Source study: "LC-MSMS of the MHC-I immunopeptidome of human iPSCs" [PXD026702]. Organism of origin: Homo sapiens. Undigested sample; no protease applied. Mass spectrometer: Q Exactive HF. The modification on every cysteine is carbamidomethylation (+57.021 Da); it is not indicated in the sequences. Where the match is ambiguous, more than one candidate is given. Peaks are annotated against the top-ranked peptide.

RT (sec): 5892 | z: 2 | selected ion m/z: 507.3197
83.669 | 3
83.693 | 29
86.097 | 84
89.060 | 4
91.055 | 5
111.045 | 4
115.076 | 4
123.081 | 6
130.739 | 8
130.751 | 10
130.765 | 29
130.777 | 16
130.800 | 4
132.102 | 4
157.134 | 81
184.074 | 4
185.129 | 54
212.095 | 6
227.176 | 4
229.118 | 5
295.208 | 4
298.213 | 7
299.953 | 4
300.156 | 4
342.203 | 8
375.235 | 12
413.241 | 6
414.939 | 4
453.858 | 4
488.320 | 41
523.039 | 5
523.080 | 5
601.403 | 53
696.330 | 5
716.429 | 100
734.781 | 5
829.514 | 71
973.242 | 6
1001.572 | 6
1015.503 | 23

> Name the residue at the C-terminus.
Leucine or isoleucine, written L/I.

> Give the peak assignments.
132.102 -> y1 +L | 375.235 -> y3 +RS | 488.320 -> y4 +I | 601.403 -> y5 +I | 716.429 -> y6 +D | 829.514 -> y7 +L | 185.129 -> b2 +AL | 298.213 -> b3 +L | 413.241 -> b4 +D | 157.134 -> a2 | 227.176 -> LL internal | 229.118 -> LD internal | 342.203 -> LLD internal | 86.097 -> imm L/I

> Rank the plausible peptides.
1. ALLDIIRSL (high)

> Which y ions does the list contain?
y1, y3, y4, y5, y6 and y7.

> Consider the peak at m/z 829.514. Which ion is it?
Assignment for m/z 829.514: y7, i.e. the last 7 residues (LDIIRSL), charge 1+.

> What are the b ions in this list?
b2, b3 and b4.